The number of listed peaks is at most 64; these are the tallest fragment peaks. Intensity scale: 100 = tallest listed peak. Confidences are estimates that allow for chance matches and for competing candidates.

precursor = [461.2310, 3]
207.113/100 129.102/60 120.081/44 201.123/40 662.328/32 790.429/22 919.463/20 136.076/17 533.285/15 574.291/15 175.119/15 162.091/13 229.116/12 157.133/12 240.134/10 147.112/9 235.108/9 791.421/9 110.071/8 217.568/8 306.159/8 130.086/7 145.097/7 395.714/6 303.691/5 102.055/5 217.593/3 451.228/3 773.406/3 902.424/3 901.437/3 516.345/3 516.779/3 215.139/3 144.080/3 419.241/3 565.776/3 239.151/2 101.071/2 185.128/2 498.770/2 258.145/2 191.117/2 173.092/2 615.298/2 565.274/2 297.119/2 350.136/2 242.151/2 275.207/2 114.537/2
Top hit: SFDLEKENLMR
Reliability: 99%
Precursor error: +0.3 ppm
Matched intensity: 65%
Backbone bonds with an ion: 9 of 10
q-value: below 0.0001
Species: Streptococcus mutans
Residues the ladder does not order: S1-F2
Peak assignments: imm E at 102.055; imm F at 120.081; y1 at 175.119; int(DL-CO) at 201.123; a2 at 207.113; int(DL) at 229.116; b2 at 235.108; int(EK-H2O) at 240.134; int(EK) at 258.145; y2 at 306.159; b3 at 350.136; y6 2+ at 395.714; y3 at 419.241; y7-H2O 2+ at 451.228; y8 2+ at 516.779; y4 at 533.285; y9-NH3 2+ at 565.776; y9 2+ at 574.291; y5 at 662.328; y6-NH3 at 773.406; y6 at 790.429; y7 at 919.463

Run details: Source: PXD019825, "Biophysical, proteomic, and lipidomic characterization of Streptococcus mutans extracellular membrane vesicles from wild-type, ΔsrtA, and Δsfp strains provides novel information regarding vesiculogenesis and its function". The sample under study is from Streptococcus mutans serotype C. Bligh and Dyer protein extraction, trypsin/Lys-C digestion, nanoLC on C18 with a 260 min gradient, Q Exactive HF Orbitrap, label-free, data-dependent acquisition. Sample conditions: material: cytoplasmic membrane; medium: Terleckyj defined medium; genotype: wild type. Proteolysis was carried out with trypsin. Spectrometer: Q Exactive HF.